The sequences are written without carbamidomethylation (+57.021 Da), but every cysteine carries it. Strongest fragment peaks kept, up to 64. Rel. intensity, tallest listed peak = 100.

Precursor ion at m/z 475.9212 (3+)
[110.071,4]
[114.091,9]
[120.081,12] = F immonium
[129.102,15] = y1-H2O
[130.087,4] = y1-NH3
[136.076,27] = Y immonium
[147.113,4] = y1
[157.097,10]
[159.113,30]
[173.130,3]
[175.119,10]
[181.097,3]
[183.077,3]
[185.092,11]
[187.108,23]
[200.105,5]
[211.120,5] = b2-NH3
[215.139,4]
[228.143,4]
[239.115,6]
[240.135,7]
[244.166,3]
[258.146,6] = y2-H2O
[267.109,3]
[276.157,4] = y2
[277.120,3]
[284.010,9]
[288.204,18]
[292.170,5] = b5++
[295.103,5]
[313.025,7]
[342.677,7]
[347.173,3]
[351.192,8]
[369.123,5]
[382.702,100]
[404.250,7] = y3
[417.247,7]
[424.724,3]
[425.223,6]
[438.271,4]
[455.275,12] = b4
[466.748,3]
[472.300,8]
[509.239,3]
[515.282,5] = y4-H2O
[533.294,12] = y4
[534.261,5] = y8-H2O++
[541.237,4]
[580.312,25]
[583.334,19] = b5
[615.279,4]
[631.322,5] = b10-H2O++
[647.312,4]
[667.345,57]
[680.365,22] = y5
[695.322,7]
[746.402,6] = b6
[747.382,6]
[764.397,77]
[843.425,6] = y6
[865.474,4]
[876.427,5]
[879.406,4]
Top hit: ARLNQYFQ(+0.98)KEK
ID confidence: 99%
Other candidates: none
Chemical formula: C64H100N18O19 | Calculated monoisotopic mass: 1424.7412 Da | Error: +0.4 ppm | Explained intensity: 25% | Bond coverage: 7 of 10 | Taxon: Homo sapiens | Neutral mass: 1424.742 Da

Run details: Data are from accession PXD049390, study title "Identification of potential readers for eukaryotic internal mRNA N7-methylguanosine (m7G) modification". The sample was taken from Homo sapiens. Experimental condition: strain: HepG2; material: cell lysate; extract: biotinylated RNA probe streptavidin pull-down; fraction: gel band 02. Digested with trypsin. Recorded on Orbitrap Fusion Lumos.